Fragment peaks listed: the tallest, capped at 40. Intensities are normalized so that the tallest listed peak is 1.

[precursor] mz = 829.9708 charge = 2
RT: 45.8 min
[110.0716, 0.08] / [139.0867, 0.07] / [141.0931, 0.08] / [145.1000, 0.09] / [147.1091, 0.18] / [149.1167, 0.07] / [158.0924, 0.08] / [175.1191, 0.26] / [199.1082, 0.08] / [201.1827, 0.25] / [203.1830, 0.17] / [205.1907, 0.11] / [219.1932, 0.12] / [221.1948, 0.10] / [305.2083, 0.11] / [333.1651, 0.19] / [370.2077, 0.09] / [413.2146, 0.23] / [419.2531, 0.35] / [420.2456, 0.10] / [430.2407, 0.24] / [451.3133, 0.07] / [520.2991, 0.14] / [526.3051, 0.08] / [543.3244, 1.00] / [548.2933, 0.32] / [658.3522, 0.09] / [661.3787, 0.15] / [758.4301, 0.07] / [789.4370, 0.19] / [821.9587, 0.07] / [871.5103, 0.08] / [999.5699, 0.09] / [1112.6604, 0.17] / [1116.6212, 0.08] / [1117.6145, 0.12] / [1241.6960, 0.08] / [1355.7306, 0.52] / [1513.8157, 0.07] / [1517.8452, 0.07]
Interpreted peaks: 175.1191 [y1 +R]; 430.2407 [y4 +PTG]; 543.3244 [y5 +L]; 658.3522 [y6 +D]; 419.2531 [b1 +(+304.21)-N]; 548.2933 [b2 +E]; 661.3787 [b3 +L]; 789.4370 [b4 +Q]; 1116.6212 [b7 +LVD]; 158.0924 [y1-NH3]; 413.2146 [y4-NH3]; 526.3051 [y5-NH3]; 370.2077 [y7-H2O 2+]; 520.2991 [a2]; 199.1082 [int(PT)]
Best hit: (+304.21)-NELQLVDLPTGR (firm)
Precursor mass error: -2.1 ppm | Explained intensity: 52% | Bond coverage: 8 of 11 | Measured neutral mass: 1657.927 Da | Order taken from the database: L5-V6, P9-G11

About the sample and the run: Source organism: Capra hircus. Recorded for this sample: strain: Anhui white goat; material: ovary; itraq mix: prepubertal and pubertal ovaries. Protein digestion was performed with trypsin. MS used: Q Exactive HF.